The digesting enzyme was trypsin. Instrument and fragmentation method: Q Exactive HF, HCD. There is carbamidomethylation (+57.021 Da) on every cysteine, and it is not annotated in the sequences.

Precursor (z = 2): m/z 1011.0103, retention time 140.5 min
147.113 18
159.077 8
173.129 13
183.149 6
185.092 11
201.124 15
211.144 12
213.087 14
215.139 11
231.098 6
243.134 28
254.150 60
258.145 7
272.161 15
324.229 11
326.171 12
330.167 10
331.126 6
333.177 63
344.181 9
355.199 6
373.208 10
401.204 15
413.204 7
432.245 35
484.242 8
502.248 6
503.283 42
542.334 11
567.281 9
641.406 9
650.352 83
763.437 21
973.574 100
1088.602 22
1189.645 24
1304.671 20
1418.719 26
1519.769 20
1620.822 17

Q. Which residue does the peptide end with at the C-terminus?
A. Lysine, symbol K.

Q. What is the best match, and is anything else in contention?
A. ASLETTNDTDPLIFAVGEK [very strong]

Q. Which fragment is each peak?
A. 147.113 = y1, 159.077 = b2, 173.129 = int SL-CO, 183.149 = int PL-CO, 185.092 = int DP-CO, 201.124 = int SL, 211.144 = int PL, 213.087 = int DP, 215.139 = int LE-CO, 231.098 = int ET, 243.134 = int LE, 254.150 = b3-H2O, 258.145 = y2-H2O, 272.161 = b3, 324.229 = int PLI, 326.171 = int DPL, 330.167 = int SLE, 331.126 = int TND, 333.177 = y3, 344.181 = int LET, 373.208 = a4, 401.204 = b4, 432.245 = y4, 484.242 = b5-H2O, 502.248 = b5, 503.283 = y5, 542.334 = int PLIFA, 641.406 = int PLIFAV, 650.352 = y6, 763.437 = y7, 973.574 = y9, 1088.602 = y10, 1189.645 = y11, 1304.671 = y12, 1418.719 = y13, 1519.769 = y14, 1620.822 = y15

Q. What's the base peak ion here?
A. Ion: y9. m/z: 973.574. Corresponds to the last 9 residues (PLIFAVGEK), charge 1+.

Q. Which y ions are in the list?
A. y1, y3, y4, y5, y6, y7, y9, y10, y11, y12, y13, y14 and y15.